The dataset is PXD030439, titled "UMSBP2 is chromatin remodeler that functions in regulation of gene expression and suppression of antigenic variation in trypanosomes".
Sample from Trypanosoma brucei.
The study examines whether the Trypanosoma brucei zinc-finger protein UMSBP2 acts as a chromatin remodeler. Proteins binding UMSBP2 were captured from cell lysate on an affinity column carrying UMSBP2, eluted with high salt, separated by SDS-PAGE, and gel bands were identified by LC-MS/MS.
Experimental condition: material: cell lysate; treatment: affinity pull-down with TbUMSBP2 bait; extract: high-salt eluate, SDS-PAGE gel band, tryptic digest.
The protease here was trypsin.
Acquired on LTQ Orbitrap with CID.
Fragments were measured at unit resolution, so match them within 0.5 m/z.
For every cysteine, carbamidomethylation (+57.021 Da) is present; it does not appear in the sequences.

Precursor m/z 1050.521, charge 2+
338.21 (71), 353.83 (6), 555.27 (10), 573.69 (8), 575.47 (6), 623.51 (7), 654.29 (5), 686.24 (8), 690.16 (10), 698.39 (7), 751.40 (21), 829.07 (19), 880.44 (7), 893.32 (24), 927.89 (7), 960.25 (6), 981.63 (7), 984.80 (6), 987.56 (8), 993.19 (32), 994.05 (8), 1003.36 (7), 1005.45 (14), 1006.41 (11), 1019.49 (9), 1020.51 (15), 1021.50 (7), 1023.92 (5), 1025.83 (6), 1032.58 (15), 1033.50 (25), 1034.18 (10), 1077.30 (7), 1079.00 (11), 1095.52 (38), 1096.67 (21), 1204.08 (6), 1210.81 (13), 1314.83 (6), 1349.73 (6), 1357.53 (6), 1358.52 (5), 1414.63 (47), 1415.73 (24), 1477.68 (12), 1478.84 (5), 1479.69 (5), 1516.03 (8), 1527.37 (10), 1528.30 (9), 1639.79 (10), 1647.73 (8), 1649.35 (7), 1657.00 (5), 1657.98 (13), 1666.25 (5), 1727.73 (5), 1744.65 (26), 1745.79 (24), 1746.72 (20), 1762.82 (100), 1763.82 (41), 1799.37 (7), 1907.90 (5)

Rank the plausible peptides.
DTVKEIGFDNTEKGLDYR (confidence 0.99)

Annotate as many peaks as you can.
- y2, 338.21
- y6, 751.40
- y7, 880.44
- y8, 981.63
- y9, 1095.52
- y11, 1357.53
- y12, 1414.63
- y14 2+, 829.07
- y15 2+, 893.32
- y17 2+, 993.19
- b6, 686.24
- b9, 1005.45
- b12, 1349.73
- b13, 1477.68
- b15, 1647.73
- b16, 1762.82
- y14-NH3, 1639.79
- b5-H2O, 555.27
- b9-H2O, 987.56
- b17-H2O, 1907.90
- b9 isotope, 1006.41
- y9 isotope, 1096.67
- y11 isotope, 1358.52
- y12 isotope, 1415.73
- b13 isotope, 1478.84
- b16 isotope, 1763.82

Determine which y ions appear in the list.
y2, y6, y7, y8, y9, y11, y12, y14, y15 and y17.